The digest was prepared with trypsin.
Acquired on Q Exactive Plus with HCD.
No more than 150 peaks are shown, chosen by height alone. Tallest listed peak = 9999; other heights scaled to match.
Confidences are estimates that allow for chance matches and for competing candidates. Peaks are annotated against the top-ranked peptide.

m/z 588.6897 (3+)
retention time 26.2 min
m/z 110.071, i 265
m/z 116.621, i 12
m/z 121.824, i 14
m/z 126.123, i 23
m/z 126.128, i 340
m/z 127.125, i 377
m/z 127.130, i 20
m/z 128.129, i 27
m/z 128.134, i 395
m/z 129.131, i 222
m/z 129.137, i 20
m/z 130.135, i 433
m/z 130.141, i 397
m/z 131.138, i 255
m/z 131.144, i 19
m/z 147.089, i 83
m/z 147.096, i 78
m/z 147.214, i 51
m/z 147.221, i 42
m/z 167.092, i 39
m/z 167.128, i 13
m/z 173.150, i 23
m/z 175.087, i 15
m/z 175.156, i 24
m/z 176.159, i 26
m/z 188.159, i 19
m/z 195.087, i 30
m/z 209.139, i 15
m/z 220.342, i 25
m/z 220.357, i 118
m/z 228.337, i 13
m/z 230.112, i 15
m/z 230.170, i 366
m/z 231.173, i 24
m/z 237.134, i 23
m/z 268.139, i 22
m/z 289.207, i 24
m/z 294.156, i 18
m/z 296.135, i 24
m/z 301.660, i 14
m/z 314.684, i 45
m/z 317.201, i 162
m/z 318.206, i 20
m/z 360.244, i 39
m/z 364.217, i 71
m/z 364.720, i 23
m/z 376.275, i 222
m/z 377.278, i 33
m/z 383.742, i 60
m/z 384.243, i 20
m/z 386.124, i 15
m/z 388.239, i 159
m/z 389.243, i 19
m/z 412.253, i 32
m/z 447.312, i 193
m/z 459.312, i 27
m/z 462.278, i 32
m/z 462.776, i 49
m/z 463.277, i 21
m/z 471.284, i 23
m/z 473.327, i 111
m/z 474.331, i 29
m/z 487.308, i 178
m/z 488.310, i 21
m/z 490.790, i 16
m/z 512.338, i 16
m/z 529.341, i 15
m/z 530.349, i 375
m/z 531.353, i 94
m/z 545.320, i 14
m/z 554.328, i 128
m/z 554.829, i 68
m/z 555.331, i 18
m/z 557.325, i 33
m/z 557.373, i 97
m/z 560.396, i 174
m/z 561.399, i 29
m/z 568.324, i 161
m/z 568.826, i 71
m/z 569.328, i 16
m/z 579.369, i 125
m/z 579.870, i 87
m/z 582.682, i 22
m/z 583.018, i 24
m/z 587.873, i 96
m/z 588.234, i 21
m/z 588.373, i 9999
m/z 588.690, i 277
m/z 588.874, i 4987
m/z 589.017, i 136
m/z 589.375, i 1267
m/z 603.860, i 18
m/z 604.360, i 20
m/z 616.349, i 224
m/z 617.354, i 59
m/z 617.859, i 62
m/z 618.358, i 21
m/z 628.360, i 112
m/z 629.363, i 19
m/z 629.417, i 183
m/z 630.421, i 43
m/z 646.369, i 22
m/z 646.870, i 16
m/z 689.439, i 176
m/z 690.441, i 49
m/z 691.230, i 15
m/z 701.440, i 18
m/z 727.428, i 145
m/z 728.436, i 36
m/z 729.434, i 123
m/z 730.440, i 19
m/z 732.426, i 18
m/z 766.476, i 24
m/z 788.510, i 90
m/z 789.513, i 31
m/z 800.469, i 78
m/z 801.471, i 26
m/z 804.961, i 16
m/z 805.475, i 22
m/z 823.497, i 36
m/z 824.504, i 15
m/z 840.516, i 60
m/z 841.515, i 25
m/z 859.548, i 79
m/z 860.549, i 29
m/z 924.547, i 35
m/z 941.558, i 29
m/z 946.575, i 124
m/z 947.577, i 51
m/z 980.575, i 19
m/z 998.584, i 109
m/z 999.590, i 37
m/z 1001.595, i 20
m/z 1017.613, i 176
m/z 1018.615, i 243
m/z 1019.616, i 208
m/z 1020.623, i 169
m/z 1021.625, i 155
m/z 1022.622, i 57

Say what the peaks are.
376.28  y1
473.33  y2
530.35  y3
629.42  y4
766.48  y5
383.74  y5^2+
823.50  y6
412.25  y6^2+
924.55  y7
462.78  y7^2+
732.43  y13^2+
557.33  b4
628.36  b5
727.43  b6
840.52  b7
941.56  b8
998.58  b9
568.32  b10^2+
617.86  b11^2+
646.37  b12^2+
512.34  y3-H2O
980.58  b9-H2O
582.68  precursor-H2O^3+
588.69  precursor^3+
294.16  int(GHV)
296.14  int(TGH)
110.07  immonium H
230.17  intact tag
126.12  reporter ion
126.13  reporter ion
127.13  reporter ion
127.13  reporter ion
128.13  reporter ion
128.13  reporter ion
129.13  reporter ion
129.14  reporter ion
130.14  reporter ion
130.14  reporter ion
131.14  reporter ion
131.14  reporter ion
231.17  intact tag 13C
377.28  y1 13C
384.24  y5^2+ 13C
463.28  y7^2+ 13C
474.33  y2 13C
531.35  y3 13C
568.83  b10^2+ 13C
569.33  b10^2+ 13C2
583.02  precursor-H2O^3+ 13C
618.36  b11^2+ 13C
629.36  b5 13C
630.42  y4 13C
646.87  b12^2+ 13C
728.44  b6 13C
824.50  y6 13C
841.52  b7 13C
999.59  b9 13C

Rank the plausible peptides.
(tmt)-AGAQAVITGHVGPK(tmt) [confident]
Probably co-isolated: (tmt)-SAVELAK(tmt), 2+, precursor 588.37. Ions: b2 388.24, y2 447.31, b3 487.31, y3 560.40, b4 616.35, y4 689.44, b5 729.43, y5 788.51, b6 800.47, y6 859.55